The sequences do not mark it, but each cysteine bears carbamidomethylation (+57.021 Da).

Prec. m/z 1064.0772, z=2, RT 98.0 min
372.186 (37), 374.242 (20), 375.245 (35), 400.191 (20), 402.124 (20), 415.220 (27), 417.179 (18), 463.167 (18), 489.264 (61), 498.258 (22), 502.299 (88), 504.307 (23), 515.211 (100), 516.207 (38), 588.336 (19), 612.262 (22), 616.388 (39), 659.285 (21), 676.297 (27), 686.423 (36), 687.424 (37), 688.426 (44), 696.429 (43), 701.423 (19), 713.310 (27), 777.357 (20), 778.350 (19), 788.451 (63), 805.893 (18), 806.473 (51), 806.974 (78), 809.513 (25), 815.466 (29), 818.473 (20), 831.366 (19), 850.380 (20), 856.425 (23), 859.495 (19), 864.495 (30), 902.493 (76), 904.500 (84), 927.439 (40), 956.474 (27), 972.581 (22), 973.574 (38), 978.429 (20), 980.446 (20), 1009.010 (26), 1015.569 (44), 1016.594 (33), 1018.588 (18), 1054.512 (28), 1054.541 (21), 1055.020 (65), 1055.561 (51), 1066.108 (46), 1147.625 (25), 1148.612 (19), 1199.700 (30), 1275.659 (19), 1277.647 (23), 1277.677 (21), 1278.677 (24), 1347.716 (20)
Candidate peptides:
* GDNIDPTTLNILASLVDLNK isolated at M+1 (0.90)
PTMs: none
Share of listed intensity explained: 28%
Assigned peaks: y3 (374.24) | int SLVD (415.22) | y4 (489.26) | b5 (515.21) | y5 (588.34) | b6 (612.26) | y6 (701.42) | b7 (713.31) | y7 (788.45) | y15++ (806.47) | y15++ 13C (806.97) | y8 (859.50) | b9 (927.44) | y9 (972.58) | y11 (1199.70)

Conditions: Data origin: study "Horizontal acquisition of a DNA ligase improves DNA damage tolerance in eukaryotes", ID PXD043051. Sample source (organism): Adineta vaga. The sample: material: whole animal soluble protein extract. The proteins underwent trypsin digestion. Recorded on timsTOF Pro.